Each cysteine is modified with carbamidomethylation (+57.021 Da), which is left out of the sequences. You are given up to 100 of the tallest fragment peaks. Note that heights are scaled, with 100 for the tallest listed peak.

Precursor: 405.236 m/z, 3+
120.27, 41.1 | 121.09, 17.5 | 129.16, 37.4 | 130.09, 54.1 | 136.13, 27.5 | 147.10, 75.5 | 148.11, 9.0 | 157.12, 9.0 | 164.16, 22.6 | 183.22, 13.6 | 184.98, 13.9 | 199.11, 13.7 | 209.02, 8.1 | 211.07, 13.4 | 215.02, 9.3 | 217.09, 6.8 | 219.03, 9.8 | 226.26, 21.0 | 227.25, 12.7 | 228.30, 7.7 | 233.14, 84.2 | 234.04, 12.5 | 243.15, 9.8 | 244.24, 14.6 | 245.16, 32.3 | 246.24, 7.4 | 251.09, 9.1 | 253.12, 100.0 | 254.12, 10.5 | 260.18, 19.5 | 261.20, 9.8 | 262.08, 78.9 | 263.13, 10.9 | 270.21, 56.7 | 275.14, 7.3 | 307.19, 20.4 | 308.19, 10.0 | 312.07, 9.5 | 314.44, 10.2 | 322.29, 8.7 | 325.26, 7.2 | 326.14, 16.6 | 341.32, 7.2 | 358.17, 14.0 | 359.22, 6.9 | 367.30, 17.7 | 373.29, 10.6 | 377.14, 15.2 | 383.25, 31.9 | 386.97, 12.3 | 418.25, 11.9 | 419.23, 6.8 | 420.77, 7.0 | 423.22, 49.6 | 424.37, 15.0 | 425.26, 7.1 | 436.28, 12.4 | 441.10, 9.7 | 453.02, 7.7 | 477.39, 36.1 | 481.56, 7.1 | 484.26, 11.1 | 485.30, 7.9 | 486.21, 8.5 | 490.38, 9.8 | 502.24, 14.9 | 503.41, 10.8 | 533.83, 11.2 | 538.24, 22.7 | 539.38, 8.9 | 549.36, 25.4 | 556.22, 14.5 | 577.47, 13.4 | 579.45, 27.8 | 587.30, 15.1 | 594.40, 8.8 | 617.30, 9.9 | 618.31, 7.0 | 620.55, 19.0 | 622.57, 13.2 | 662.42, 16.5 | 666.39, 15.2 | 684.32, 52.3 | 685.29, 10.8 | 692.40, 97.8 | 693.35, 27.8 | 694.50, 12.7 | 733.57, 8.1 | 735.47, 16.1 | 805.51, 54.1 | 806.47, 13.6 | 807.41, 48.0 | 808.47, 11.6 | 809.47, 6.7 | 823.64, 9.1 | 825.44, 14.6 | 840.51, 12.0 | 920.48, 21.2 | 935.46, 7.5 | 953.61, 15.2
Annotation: 147.10 = y1 +K | 262.08 = y2 +D | 377.14 = y3 +D | 490.38 = y4 +L | 587.30 = y5 +P | 684.32 = y6 +P | 840.51 = y7 +R | 420.77 = y7^2 | 953.61 = y8 +L | 477.39 = y8^2 | 533.83 = y9^2 +I | 314.44 = b5^2 | 129.16 = y1-18 | 243.15 = b2-18 | 233.14 = a2 | 120.27 = imm(F) | 685.29 = y6 iso1
Match: FILRPPLDDK [high]
Modified residues: none | Theoretical neutral mass: 1212.6867 Da | Cleavages seen: 9 of 9 | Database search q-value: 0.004 | Observed mass: 1212.686 Da

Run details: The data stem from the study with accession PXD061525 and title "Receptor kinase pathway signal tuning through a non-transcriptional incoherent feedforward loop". Sample source (organism): Arabidopsis thaliana. Protein digestion was performed with trypsin. Note that the instrument was Orbitrap Fusion. Fragment masses are of low resolution, good to about 0.5 m/z.